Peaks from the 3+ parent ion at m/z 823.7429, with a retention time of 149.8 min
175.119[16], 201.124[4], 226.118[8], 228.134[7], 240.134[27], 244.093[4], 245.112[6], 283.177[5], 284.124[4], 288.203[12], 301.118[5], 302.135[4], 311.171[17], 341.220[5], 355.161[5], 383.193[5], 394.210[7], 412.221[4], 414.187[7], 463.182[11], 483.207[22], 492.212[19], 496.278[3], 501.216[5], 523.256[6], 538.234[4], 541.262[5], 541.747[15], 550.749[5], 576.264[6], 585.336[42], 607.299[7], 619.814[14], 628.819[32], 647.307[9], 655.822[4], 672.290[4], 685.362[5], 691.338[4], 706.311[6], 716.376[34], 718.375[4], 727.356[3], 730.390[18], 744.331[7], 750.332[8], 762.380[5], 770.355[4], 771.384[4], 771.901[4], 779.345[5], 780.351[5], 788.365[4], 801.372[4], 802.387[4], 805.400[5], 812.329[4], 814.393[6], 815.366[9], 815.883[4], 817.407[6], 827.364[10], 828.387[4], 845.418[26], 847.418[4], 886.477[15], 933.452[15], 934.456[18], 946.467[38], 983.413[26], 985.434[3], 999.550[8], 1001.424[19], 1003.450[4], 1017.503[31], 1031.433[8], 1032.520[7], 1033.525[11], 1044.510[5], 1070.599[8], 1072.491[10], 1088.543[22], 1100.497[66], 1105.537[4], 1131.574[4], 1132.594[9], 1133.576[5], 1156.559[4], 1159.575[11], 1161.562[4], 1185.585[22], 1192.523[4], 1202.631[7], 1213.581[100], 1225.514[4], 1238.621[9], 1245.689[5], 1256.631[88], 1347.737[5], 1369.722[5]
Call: (+57.02)-GERPQSDSSVIPAAATEMPAELR
Estimated probability: 50%
Not ruled out: GE(+57.02)RPQSDSSVIPAAATEMPAELR, 20%
The site of the modification is ambiguous.
Precursor neutral mass: 2468.207 Da
What each peak is, taking the likeliest candidate: 175.119 y1, 226.118 internal PQ, 240.134 internal PAA, 244.093 b2, 284.124 internal ATE-H2O, 288.203 y2, 302.135 internal ATE, 311.171 internal PAAA, 412.221 internal PAAAT, 414.187 b7++, 492.212 b9-H2O++, 501.216 b9++, 541.262 internal PAAATE, 541.747 b10-H2O++, 550.749 b10++, 585.336 y5, 607.299 b11++, 619.814 y12-H2O++, 628.819 y12++, 647.307 b12-NH3++, 655.822 b12++, 685.362 y13++, 691.338 b13++, 716.376 y6, 762.380 b15++, 827.364 b7, 828.387 y7-NH3, 845.418 y7, 946.467 y8, 983.413 b9-H2O, 1001.424 b9, 1017.503 y9, 1088.543 y10, 1100.497 b10, 1159.575 y11, 1185.585 a11, 1213.581 b11, 1238.621 y12-H2O, 1256.631 y12, 1369.722 y13

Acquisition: Recorded for this sample: organism: Synechococcus; treatment: cyanophage infection. Proteolytic enzyme: trypsin. Note that the data were acquired on Q Exactive with HCD fragmentation.